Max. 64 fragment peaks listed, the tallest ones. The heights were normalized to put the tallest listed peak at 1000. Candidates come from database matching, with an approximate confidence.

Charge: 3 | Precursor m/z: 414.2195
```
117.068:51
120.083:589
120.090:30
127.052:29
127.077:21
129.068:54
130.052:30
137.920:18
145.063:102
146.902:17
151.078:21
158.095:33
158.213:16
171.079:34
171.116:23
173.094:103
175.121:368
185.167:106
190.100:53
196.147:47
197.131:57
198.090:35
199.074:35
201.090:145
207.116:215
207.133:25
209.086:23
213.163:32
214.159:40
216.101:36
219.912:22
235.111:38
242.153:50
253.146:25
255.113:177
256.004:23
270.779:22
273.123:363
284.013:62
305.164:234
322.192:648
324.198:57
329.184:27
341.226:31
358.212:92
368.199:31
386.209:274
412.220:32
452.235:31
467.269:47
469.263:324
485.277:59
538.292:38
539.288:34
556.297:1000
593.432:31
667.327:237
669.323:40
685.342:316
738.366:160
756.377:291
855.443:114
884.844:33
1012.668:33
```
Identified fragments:
175.121  y1
322.192  y2
469.263  y3
556.297  y4
685.342  y5
756.377  y6
855.443  y7
145.063  b2
273.123  b3
386.209  b4
485.277  b5
158.095  y1-NH3
305.164  y2-NH3
452.235  y3-NH3
667.327  y5-H2O
738.366  y6-H2O
127.052  b2-H2O
255.113  b3-H2O
368.199  b4-H2O
467.269  b5-H2O
539.288  b6-NH3
117.068  a2
358.212  a4
171.116  internal-VA
173.094  internal-AE-CO
185.167  internal-LV-CO
198.090  internal-SQ-H2O
201.090  internal-AE
207.116  internal-SF-CO
213.163  internal-LV
214.159  internal-QL-CO
216.101  internal-SQ
235.111  internal-SF
242.153  internal-QL
329.184  internal-SQL
341.226  internal-QLV
120.083  imm(F)
Match: GSQLVAESFFR
Match probability: 0.99
Molecular formula: C56H85N15O17 | Monoisotopic mass: 1239.6248 Da | Mass error: +9.6 ppm | Protein: Transcription factor E2F8 (E2F8, A0AVK6) | Position in protein: 815-825 | Protein's organism: Homo sapiens

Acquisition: Derived from Homo sapiens. Digested with trypsin. The technique used to fragment the peptides was HCD.